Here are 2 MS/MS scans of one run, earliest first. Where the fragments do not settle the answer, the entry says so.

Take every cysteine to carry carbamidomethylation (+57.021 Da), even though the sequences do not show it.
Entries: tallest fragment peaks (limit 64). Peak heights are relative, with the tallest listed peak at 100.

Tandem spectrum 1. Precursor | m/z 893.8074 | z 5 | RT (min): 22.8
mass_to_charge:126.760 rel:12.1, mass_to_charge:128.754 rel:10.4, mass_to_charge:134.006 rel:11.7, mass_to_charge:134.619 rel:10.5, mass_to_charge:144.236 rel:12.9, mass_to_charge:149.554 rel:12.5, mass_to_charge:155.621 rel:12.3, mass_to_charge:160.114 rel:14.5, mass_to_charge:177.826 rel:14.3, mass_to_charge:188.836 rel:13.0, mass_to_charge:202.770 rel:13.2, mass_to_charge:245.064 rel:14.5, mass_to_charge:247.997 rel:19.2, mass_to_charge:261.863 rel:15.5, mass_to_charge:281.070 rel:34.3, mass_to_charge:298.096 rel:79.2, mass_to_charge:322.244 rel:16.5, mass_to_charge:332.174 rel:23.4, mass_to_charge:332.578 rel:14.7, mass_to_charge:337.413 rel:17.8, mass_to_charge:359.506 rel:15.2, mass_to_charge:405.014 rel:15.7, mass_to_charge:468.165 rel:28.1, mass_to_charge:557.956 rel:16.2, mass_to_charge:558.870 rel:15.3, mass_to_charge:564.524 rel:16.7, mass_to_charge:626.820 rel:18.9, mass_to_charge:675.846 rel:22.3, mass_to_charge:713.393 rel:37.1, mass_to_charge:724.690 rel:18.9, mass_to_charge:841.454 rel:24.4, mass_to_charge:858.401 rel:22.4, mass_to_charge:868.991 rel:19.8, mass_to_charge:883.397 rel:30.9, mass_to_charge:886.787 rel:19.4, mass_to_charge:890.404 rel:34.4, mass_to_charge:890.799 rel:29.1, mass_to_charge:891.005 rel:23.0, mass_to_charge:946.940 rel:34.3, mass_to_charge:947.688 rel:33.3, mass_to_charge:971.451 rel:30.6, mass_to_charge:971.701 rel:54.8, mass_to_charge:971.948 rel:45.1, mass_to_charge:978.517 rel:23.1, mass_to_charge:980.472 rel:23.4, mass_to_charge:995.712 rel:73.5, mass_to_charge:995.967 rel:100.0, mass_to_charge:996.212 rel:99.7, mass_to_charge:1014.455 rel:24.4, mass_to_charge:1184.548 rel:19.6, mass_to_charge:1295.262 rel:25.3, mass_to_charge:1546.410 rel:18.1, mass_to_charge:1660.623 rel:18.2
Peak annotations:
* 713.393 = y6
* 841.454 = y7 +Q
* 978.517 = y8 +H
* 626.820 = y10^2 +HH
* 298.096 = b2 +CH
* 149.554 = b2^2
* 468.165 = b4-18
Assignment: CHSTPPPHDADSSHHNGTAEQDRKPPEEPHHHQPSKPER selected as M+1, low, 55%
Precursor neutral mass: 4464.001 Da (M+1 peak)

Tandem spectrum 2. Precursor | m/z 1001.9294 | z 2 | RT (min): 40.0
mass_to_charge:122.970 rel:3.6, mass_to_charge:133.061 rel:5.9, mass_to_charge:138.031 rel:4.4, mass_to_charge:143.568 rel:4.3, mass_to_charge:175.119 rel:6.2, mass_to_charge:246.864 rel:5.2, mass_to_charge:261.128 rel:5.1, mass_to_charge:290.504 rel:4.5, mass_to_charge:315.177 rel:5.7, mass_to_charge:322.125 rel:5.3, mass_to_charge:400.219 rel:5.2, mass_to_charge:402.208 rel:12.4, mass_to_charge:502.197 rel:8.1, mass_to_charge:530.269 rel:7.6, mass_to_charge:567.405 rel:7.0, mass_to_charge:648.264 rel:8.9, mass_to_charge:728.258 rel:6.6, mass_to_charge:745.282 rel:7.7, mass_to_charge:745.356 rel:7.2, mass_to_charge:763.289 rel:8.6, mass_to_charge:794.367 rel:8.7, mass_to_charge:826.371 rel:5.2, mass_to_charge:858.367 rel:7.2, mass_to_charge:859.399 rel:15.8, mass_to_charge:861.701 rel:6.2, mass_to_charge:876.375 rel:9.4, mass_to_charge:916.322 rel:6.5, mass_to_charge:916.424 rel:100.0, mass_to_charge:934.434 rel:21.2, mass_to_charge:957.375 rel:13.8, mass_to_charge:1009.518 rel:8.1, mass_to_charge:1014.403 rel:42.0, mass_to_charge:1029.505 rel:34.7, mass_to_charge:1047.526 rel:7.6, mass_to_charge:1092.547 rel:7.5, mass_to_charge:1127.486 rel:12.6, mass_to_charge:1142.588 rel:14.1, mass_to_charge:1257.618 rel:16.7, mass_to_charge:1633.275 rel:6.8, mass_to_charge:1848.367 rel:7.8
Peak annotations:
* 175.119 = y1 +R
* 957.375 = y9
* 1014.403 = y10 +G
* 1127.486 = y11 +I
* 648.264 = b6
* 763.289 = b7 +D
* 876.375 = b8 +L
* 315.177 = y3-98
* 402.208 = y4-98
* 530.269 = y5-98
* 745.356 = y7-98
* 859.399 = y9-98
* 916.424 = y10-98
* 1029.505 = y11-98
* 1142.588 = y12-98
* 1257.618 = y13-98
* 745.282 = b7-18
* 858.367 = b8-18
* 261.128 = internal-M[+15.9949]L
Assignment: DQGSM[+15.9949]LDLIGGGSQQSAS[+79.9663]R, moderate, 80%; or DQGSM[+15.9949]LDLIGGGSQQS[+79.9663]ASR, very low, 15%
Precursor neutral mass: 2001.844 Da

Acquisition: Proteins were cut into peptides with trypsin. MS instrument: Orbitrap Fusion.